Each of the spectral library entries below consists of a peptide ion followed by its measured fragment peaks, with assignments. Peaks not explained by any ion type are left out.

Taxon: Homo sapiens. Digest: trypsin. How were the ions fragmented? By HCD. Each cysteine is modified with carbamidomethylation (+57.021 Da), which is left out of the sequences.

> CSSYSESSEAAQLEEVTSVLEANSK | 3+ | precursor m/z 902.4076
101.071 <218> <imm(Q)>
102.056 <266> <imm(E)>
129.102 <763> <y1-18>
130.087 <141> <y1-17>
133.043 <251> <a1>
136.076 <347> <imm(Y)>
143.082 <160> <AA internal>
147.113 <276> <y1>
200.103 <294> <AQ internal>
201.124 <246> <VT internal>
215.139 <242> <LE-28 internal>
220.076 <176> <a2>
234.145 <550> <y2>
241.081 <258> <EE-18 internal>
243.134 <754> <LE internal>
248.069 <230> <b2>
259.093 <626> <EE internal>
288.121 <164> <SEA internal>
304.114 <193> <SES internal>
317.090 <212> <b3-18>
331.163 <175> <y3-17>
335.100 <157> <b3>
342.201 <190> <VLE internal>
348.187 <801> <y3>
371.192 <143> <QLE internal>
372.175 <211> <LEE internal>
419.224 <764> <y4>
480.153 <186> <b4-18>
548.269 <999> <y5>
661.352 <939> <y6>
760.418 <337> <y7>
847.446 <641> <y8>
948.497 <962> <y9>
Estimated probability: 99%

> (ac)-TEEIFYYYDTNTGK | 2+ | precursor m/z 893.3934
102.055 <74> <imm(E)>
116.071 <45> <a1>
120.081 <205> <imm(F)>
129.102 <197> <y1-18>
130.086 <77> <y1-17>
136.076 <245> <imm(Y)>
147.113 <93> <y1>
204.134 <107> <y2>
216.098 <60> <TN internal>
217.081 <41> <DT internal>
245.113 <80> <a2>
255.097 <999> <b2-18>
261.159 <76> <IF internal>
273.107 <123> <b2>
283.144 <80> <FY-28 internal>
299.138 <95> <YY-28 internal>
305.181 <99> <y3>
311.138 <89> <FY internal>
327.134 <65> <YY internal>
384.140 <876> <b3-18>
402.149 <135> <b3>
419.226 <154> <y4>
442.160 <64> <YYD internal>
497.225 <253> <b4-18>
515.233 <27> <b4>
520.273 <233> <y5>
635.300 <148> <y6>
644.291 <66> <b5-18>
798.366 <179> <y7>
961.429 <241> <y8>
1124.495 <143> <y9>
1271.566 <110> <y10>
Estimated probability: 99%

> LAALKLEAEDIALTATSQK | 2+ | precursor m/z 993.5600
101.072 <98> <imm(Q)>
129.102 <958> <y1-18>
130.086 <48> <y1-17>
147.112 <77> <y1>
157.133 <177> <a2>
185.129 <621> <b2>
197.129 <39> <LT-18 internal>
215.140 <41> <LT internal>
216.098 <47> <SQ internal>
242.186 <197> <LK internal>
256.165 <999> <b3>
258.145 <92> <y2-17>
275.172 <34> <y2>
298.213 <38> <IAL internal>
316.114 <50> <AED internal>
341.254 <155> <a4>
362.202 <170> <y3>
369.249 <126> <b4>
463.251 <143> <y4>
497.345 <90> <b5>
527.785 <30> <b10^2>
534.293 <181> <y5>
592.417 <103> <b6-18>
610.429 <162> <b6>
635.335 <221> <y6>
739.467 <82> <b7>
748.418 <101> <y7>
809.438 <51> <y15^2>
819.456 <156> <y8>
932.536 <52> <y9>
1047.552 <40> <y10>
1054.571 <53> <b10>
1176.604 <31> <y11>
1247.639 <133> <y12>
1376.701 <152> <y13>
1489.793 <209> <y14>
Estimated probability: 99%